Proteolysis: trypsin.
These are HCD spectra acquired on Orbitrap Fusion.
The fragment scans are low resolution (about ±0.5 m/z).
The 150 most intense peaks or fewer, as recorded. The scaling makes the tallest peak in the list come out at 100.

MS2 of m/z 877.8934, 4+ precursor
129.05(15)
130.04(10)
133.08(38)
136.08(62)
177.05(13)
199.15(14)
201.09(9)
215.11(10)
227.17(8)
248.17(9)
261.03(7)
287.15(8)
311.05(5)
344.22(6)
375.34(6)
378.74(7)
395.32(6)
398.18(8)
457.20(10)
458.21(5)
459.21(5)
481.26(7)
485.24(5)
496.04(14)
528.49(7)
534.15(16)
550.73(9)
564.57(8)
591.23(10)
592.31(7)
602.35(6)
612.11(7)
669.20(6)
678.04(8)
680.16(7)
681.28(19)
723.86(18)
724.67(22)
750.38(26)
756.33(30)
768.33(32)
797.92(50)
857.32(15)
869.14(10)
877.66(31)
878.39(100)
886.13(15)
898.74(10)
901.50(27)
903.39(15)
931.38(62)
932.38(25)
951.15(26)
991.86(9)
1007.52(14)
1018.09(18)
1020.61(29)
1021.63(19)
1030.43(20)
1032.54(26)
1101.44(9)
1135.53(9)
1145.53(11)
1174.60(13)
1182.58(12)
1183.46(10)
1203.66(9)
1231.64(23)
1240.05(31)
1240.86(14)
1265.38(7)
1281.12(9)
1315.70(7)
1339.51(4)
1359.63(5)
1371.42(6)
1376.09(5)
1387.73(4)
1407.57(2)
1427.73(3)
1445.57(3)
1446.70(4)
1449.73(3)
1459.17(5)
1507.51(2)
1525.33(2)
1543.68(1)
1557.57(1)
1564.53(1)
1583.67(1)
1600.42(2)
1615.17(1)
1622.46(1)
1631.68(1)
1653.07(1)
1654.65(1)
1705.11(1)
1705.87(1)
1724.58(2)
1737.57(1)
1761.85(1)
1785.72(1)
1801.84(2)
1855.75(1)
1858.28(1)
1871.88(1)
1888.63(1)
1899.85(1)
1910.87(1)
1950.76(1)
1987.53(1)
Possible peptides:
#1 RYVDFSYVDGNEYVFM(ox)DKEDYTPYTFTK (confidence 0.99)
Theoretical neutral mass: 3507.5493 Da
Backbone bonds with an ion: 16 of 27
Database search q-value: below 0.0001
Residues the ladder does not order: R1-D4, G10-E12, M16-E19, P23-T25, T27-K28
Assigned peaks: a1 or y1-18 129.05, Y immonium 136.08, y2 248.17, y6^2+ 378.74, y3 395.32, b4 534.15, b5 681.28, b6-18 750.38, y6 756.33, b6 768.33, y7 857.32, y14^2+ 901.50, a7 903.39, b7 931.38, b7 M+1 932.38, y15^2+ 951.15, y8 1020.61, y8 M+1 1021.63, b8 1030.43, y16^2+ 1032.54, y9 1135.53, b9 1145.53, y19^2+ 1182.58, y20^2+ 1240.05, y22^2+ 1371.42, b12 1445.57, b12 M+1 1446.70, b25^2+ 1557.57, b26^2+ 1631.68, y13 1654.65, y14 1801.84